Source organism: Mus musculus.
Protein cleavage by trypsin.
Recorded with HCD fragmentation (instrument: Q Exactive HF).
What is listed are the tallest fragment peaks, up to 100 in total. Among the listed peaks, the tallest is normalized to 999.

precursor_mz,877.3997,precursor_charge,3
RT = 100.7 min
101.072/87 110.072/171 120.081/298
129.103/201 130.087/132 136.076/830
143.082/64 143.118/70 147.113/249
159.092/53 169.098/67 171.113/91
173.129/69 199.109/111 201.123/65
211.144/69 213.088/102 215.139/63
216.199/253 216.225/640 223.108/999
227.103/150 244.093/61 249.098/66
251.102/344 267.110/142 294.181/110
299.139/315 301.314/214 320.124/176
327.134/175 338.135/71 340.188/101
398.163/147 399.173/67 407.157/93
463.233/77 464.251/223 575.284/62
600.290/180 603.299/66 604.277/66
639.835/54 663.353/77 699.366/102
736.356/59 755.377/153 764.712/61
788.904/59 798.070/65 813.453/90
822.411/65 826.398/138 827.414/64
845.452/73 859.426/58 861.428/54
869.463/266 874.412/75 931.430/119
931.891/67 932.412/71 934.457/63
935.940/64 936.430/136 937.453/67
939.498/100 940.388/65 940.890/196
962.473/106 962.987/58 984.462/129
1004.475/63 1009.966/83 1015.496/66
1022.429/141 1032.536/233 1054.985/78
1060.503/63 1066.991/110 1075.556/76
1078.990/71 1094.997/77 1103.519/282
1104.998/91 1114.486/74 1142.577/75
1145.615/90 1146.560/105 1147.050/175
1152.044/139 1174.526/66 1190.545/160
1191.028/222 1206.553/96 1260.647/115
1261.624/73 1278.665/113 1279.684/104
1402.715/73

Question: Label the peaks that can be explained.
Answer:
- 147.113: y1 +K
- 463.233: y4 +QGM
- 600.290: y5 +H
- 699.366: y6 +V
- 869.463: y8 +GL
- 1032.536: y9 +Y
- 1145.615: y10 +L
- 1004.475: y18++
- 1054.985: y19++ +T
- 1103.519: y20++ +P
- 1147.050: y21++ +S
- 1190.545: y22++ +S
- 251.102: b2 +SY
- 338.135: b3 +S
- 129.103: y1-H2O
- 130.087: y1-NH3
- 1015.496: y9-NH3
- 1094.997: y20-NH3++
- 320.124: b3-H2O
- 407.157: b4-H2O
- 223.108: a2
- 101.072: imm Q
- 110.072: imm H
- 120.081: imm F
- 136.076: imm Y

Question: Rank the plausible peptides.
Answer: SYSSPTFCDHCGSLLYGLVHQGMK
How sure: high, 99%

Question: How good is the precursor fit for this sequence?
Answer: A theoretical m/z of 877.3994 puts the error at +0.3 ppm.